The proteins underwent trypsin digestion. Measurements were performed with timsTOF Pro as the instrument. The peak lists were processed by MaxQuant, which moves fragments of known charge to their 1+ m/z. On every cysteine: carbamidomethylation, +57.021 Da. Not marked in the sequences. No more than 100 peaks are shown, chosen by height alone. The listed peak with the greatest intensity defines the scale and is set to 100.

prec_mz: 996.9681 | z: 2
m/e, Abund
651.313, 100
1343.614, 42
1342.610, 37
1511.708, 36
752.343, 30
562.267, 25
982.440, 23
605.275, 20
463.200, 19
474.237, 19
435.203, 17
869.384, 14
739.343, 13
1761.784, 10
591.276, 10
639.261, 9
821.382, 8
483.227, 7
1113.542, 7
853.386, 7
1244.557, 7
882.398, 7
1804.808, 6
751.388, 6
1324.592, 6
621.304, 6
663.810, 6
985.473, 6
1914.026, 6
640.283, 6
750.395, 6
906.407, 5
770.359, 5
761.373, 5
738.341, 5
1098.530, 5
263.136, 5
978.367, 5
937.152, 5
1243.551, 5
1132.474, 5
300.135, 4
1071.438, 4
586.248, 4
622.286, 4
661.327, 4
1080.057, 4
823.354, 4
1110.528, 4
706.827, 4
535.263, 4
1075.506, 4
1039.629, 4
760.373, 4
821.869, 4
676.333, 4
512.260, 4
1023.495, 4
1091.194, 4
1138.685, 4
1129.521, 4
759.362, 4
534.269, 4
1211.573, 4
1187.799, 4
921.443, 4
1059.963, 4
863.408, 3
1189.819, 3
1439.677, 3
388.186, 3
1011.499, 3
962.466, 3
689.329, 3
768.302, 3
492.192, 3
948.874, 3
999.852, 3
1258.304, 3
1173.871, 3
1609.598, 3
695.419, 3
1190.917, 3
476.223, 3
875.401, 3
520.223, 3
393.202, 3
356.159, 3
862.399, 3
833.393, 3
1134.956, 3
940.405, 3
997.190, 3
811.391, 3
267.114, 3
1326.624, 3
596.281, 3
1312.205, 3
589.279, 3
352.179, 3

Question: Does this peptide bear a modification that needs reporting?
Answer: No, none.

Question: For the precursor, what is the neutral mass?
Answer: 1991.922 Da, i.e. (m/z − 1.00728) × 2.

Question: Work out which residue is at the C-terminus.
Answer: Residue: alanine (A).

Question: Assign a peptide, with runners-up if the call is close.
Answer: MTQIMFETFNVPAMYVA
Reliability: 0.99

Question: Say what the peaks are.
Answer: int(PAM) at 300.135, int(PAMY) at 463.200, b4 at 474.237, y4 at 483.227, int(PAMYV) at 562.267, b5 at 605.275, y6 at 651.313, y7 at 750.395, b6 at 752.343, b8 at 982.440, y9 at 1011.499, b9 at 1129.521, b10 at 1243.551, b10 iso1 at 1244.557, b11-18 at 1324.592, b11 at 1342.610, b11 iso1 at 1343.614, b12 at 1439.677, b15 at 1804.808